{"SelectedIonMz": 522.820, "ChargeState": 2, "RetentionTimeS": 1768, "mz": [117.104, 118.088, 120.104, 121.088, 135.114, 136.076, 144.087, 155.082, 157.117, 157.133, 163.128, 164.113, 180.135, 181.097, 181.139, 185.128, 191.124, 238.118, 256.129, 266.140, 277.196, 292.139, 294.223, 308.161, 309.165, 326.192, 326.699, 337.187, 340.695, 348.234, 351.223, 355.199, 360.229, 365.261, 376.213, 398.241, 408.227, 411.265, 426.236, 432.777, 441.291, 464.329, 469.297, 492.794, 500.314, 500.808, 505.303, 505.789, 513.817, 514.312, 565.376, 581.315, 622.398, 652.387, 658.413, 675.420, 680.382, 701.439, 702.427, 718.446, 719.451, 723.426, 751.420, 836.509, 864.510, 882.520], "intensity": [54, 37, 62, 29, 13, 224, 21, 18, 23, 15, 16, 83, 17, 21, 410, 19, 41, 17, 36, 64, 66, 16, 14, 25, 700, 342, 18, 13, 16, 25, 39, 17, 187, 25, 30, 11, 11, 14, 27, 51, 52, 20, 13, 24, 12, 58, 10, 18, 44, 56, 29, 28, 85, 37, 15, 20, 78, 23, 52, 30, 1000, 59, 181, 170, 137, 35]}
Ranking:
* YR[Label:13C(6)]PGTVALR[Label:13C(6)], 0.99
Chemical formula: C34[13C]12H77N15O12
Bonds covered: 8 of 8
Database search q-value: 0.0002
Measured neutral mass: 1043.625 Da
Identified fragments: [(181.14, "y1"), (294.22, "y2"), (365.26, "y3"), (464.33, "y4"), (565.38, "y5"), (622.40, "y6"), (719.45, "y7"), (360.23, "y7(2+)"), (441.29, "y8(2+)"), (326.19, "b2"), (581.32, "b5"), (680.38, "b6"), (340.70, "b6(2+)"), (751.42, "b7"), (376.21, "b7(2+)"), (864.51, "b8"), (163.13, "y1-18"), (164.11, "y1-17"), (277.20, "y2-17"), (348.23, "y3-17"), (701.44, "y7-18"), (702.43, "y7-17"), (351.22, "y7-18(2+)"), (432.78, "y8-17(2+)"), (309.17, "b2-17"), (652.39, "a6"), (723.43, "a7"), (836.51, "a8"), (513.82, "parent-18(2+)"), (514.31, "parent-17(2+)"), (155.08, "internal PG"), (157.13, "internal AL-28"), (185.13, "internal AL"), (238.12, "internal PGT-18"), (256.13, "internal PGT"), (355.20, "internal PGTV"), (426.24, "internal PGTVA"), (136.08, "Y immonium")]

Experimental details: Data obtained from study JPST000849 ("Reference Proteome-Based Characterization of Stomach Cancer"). In terms of species, the sample is from Homo sapiens. Conditions of this sample: strain: SNU-1; material: cells; health: stomach cancer; fraction: fraction 7. Proteins were cut into peptides with trypsin. The spectra come from Q Exactive, and fragmentation was by HCD.